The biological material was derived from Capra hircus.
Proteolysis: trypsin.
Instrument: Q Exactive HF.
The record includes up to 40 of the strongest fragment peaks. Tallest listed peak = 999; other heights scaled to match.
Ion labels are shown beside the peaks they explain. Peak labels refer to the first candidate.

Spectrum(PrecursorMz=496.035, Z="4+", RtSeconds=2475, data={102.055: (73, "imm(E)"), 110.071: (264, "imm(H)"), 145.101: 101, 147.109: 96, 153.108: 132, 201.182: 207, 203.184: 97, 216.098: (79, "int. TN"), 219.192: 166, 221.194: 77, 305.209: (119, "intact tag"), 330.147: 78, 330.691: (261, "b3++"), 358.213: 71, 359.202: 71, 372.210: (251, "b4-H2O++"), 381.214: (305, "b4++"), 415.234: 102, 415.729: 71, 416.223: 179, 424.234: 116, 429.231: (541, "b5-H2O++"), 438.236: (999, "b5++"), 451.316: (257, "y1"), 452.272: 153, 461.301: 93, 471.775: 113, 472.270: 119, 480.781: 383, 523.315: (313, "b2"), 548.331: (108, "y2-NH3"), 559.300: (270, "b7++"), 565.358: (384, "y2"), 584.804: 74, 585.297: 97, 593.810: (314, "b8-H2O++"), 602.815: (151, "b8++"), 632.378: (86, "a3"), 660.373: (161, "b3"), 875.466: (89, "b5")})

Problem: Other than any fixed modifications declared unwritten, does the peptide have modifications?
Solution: Yes, this peptide has an iTRAQ 8-plex tag on the N-terminus and an iTRAQ 8-plex tag on K12.

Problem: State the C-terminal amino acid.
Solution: Lysine (K).

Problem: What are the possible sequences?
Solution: [+304.2054]-FAHTNIESLVNK[+304.2054] [confident]